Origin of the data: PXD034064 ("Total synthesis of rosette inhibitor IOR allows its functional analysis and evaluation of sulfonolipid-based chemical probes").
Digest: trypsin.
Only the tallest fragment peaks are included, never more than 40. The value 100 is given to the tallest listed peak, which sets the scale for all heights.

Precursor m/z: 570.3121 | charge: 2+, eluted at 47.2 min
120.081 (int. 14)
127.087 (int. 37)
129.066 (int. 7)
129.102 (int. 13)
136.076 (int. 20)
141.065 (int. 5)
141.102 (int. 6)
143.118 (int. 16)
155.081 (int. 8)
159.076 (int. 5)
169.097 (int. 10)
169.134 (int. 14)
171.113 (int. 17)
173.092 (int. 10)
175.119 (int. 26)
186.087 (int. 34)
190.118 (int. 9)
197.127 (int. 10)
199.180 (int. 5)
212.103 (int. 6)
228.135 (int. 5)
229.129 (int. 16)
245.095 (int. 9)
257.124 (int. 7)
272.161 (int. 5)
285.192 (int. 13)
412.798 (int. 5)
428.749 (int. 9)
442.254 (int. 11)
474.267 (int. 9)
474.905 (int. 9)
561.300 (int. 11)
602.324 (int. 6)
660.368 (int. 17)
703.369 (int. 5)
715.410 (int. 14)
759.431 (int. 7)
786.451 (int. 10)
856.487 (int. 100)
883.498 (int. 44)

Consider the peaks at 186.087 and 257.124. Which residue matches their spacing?
Subtraction gives 71.037, which matches the residue mass of alanine (A) (71.037).

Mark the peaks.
{"175.119": "y1", "474.267": "y4", "602.324": "y5", "715.410": "y6", "786.451": "y7", "883.498": "y8", "442.254": "y8++", "129.066": "b2", "186.087": "b3", "257.124": "b4", "229.129": "a4", "561.300": "prec-H2O++"}

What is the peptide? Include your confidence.
GAGAPALQGLER (0.99)